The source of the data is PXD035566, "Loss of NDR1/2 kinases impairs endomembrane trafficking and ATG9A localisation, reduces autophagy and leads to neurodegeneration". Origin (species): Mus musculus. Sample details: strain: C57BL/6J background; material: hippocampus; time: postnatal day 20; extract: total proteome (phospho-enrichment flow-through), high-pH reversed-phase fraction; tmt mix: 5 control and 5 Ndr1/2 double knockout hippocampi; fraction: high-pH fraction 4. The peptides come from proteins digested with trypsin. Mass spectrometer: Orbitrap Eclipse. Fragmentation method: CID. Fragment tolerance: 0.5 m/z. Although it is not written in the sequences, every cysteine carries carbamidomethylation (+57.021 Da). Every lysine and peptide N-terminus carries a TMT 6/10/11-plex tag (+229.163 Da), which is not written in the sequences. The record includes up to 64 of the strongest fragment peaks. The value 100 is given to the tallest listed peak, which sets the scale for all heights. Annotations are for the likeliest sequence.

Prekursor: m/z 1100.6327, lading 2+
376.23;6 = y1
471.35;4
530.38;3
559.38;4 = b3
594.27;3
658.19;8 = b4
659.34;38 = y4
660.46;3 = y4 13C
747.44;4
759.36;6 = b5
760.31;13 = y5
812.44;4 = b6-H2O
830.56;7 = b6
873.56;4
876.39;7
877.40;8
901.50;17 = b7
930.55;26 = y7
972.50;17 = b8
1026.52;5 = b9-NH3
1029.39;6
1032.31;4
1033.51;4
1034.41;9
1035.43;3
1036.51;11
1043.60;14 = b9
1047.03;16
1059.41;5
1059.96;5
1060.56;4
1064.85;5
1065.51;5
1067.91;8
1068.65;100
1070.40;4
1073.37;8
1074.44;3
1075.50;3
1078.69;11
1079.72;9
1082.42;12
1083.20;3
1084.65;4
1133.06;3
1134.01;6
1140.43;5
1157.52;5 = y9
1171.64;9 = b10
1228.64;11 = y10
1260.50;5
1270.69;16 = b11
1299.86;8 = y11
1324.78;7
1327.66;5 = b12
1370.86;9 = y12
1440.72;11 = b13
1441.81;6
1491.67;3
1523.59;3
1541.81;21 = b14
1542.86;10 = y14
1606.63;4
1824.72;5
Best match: ELSVTAAAAQVGLTPGEK 99%
Chemical formula: C91[13C]8H168N22[15N]2O31 | Theoretical neutral mass: 2199.2516 Da | Matched intensity: 46% | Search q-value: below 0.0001 | From protein: G protein-regulated inducer of neurite outgrowth 3 (Gprin3, Q8BWS5) | Organism: Mus musculus | Order not fixed by the main ion series: E1-S3, P15-E17